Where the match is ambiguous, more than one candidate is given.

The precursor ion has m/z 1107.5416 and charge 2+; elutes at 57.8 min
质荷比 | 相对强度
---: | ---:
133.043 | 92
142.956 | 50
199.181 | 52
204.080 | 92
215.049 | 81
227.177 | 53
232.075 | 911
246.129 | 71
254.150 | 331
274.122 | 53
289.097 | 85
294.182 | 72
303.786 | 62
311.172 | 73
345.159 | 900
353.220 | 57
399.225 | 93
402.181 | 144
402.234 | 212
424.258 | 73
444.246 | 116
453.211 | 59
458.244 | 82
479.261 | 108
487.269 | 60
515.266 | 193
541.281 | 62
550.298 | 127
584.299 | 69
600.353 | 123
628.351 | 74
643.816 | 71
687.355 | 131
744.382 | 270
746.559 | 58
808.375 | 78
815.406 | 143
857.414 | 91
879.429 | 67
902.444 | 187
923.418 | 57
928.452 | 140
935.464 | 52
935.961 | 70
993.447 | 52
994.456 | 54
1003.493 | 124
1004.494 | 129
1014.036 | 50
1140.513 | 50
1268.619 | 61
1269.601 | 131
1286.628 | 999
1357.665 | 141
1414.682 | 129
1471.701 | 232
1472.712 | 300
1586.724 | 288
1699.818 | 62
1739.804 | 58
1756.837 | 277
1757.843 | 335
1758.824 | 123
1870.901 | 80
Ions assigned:
294.18  y2 +FK
479.26  y4 +NA
550.30  y5 +A
687.36  y6 +H
744.38  y7 +G
815.41  y8 +A
902.44  y9 +S
1003.49  y10 +T
1286.63  y12 +PW
643.82  y12^2
1357.67  y13 +A
1414.68  y14 +G
1471.70  y15 +G
1586.72  y16 +D
1699.82  y17 +L
1756.84  y18 +G
935.46  y19^2 +I
232.08  b2 +AC[Carbamidomethyl]
345.16  b3 +I
458.24  b4 +I
515.27  b5 +G
628.35  b6 +L
857.41  b9 +DGG
928.45  b10 +A
1268.62  y12-H2O
1269.60  y12-NH3
1739.80  y18-NH3
204.08  a2
487.27  a5
600.35  a6
199.18  internal II-CO
227.18  internal II
246.13  internal C[Carbamidomethyl]I-CO
274.12  internal C[Carbamidomethyl]I
399.23  internal IGLD
133.04  C(cam) immonium
935.96  y19^2 13C
1004.49  y10 13C
1472.71  y15 13C
1757.84  y18 13C
Top candidate: AC[Carbamidomethyl]IIGLDGGAPWTSAGHANAFK
Estimated probability: 0.99
Close rivals: none in contention
Modified residues: carbamidomethylation on C2
Chemical formula: C98H148N28O29S
Intensity explained: 78%
Cleavages seen: 17 of 21
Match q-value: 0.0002
From protein: Profilin (LOC116295971, A0A6P8HWP0)
Residues: 26-47
Order taken from the database: A1-C2, P11-W12, N19-A20, F21-K22

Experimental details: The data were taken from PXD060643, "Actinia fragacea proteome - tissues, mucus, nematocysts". Origin (species): Actinia fragacea. Sample details: extract: SDT buffer protein extract, trypsin digest. Proteins were subjected to digestion with trypsin. Fragmentation was carried out by HCD, with Q Exactive HF as the instrument.